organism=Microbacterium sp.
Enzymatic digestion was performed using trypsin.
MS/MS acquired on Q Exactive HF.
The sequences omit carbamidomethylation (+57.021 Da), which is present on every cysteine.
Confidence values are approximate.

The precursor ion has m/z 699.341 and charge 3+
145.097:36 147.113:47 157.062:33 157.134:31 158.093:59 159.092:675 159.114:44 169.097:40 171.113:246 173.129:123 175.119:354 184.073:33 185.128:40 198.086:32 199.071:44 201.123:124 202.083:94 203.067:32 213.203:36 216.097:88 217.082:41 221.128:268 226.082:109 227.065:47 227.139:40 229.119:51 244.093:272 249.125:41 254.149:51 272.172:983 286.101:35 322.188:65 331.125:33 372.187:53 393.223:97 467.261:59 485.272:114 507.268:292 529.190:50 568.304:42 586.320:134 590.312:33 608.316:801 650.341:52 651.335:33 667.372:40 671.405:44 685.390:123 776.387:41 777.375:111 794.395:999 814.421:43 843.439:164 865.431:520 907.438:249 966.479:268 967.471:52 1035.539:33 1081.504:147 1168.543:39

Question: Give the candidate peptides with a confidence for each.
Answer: DQKLTVENSDTAWTNAFR (confident, 99%)

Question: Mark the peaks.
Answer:
y1-NH3: 158.093
imm. W: 159.092
internal-TV-CO: 173.129
y1: 175.119
internal-NS-H2O: 184.073
internal-DT-H2O: 199.071
internal-TV: 201.123
internal-NS: 202.083
internal-SD: 203.067
a2: 216.097
internal-DT: 217.082
b2-H2O: 226.082
b2-NH3: 227.065
internal-VE: 229.119
b2: 244.093
y2: 322.188
internal-ENS: 331.125
b3: 372.187
y3: 393.223
b4-H2O: 467.261
b4: 485.272
y4: 507.268
b5-H2O: 568.304
b5: 586.320
y5: 608.316
b6-H2O: 667.372
b6: 685.390
y6-H2O: 776.387
y6-NH3: 777.375
y6: 794.395
y7: 865.431
y8: 966.479
y9: 1081.504
y10: 1168.543

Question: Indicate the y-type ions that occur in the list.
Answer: y1, y2, y3, y4, y5, y6, y7, y8, y9 and y10.

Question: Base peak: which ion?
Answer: The signal at m/z 794.395 corresponds to y6, namely the last 6 residues (WTNAFR), charge 1+.